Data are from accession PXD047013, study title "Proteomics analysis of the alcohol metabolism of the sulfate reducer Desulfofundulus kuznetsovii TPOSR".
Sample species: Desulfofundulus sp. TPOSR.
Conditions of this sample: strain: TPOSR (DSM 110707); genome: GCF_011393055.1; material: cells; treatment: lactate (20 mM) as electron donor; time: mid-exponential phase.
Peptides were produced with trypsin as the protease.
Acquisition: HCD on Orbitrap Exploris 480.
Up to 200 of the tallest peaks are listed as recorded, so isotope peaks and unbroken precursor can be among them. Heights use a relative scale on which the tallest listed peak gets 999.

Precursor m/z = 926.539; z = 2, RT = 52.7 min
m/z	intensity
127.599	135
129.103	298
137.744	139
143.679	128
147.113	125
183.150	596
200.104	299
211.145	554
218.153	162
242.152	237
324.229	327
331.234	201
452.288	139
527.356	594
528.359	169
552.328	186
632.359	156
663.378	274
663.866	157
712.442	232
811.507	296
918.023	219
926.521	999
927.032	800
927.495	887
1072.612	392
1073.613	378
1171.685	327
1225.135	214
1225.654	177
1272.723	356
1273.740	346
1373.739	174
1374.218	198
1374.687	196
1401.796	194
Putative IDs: {"PILQQTVNFVNAPVLAK": 0.99}
Modified residues: none; Calculated mass: 1851.0618 Da; Intensity explained: 52%; Bond coverage: 12 of 16; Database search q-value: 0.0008; Protein match: D-3-phosphoglycerate dehydrogenase (SAMN02745219_03140, A0A1M6LFM6); Protein positions: 377-393; Cleavage: one end was not made by the enzyme
Interpreted peaks:
183.150	a(2)
527.356	y(5)
211.145	b(2)
1072.612	y(10)
1073.613	y(10) M+1
1272.723	y(12)
324.229	b(3)
1171.685	y(11)
129.103	y(1)-H2O
811.507	y(8)
663.378	b(6)-H2O
242.152	internal LQ
712.442	y(7)
918.023	parent-NH3^2
331.234	y(3)
528.359	y(5) M+1
218.153	y(2)
452.288	b(4)
147.113	y(1)